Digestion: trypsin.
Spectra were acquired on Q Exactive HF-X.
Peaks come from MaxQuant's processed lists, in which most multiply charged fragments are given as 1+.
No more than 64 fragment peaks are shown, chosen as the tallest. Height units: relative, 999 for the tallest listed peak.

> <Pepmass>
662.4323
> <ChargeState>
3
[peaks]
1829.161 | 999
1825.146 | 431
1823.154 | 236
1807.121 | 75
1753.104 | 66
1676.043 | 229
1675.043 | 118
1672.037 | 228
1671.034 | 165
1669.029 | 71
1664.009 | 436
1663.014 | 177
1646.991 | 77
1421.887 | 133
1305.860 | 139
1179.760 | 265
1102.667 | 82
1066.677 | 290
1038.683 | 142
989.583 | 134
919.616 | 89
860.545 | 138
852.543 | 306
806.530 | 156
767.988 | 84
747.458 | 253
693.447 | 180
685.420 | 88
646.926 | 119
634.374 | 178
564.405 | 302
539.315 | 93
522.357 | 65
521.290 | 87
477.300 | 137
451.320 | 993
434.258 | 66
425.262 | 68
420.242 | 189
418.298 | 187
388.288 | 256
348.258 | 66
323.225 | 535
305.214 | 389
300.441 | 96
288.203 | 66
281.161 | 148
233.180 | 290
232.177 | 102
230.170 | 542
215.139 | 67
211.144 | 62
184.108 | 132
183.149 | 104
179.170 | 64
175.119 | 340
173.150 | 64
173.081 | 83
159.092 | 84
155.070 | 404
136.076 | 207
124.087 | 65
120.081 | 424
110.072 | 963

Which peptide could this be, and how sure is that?
[TMTpro]-EISLLK[TMTpro]ELK[TMTpro]
Probability: 0.98

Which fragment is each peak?
451.320  y1
564.405  y2
693.447  y3
434.258  b1
634.374  b3
747.458  b4
860.545  b5
646.926  b6(2+)
1421.887  b7
767.988  b8(2+)
305.214  intact tag

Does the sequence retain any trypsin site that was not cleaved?
Number missed: 1, directly after K6.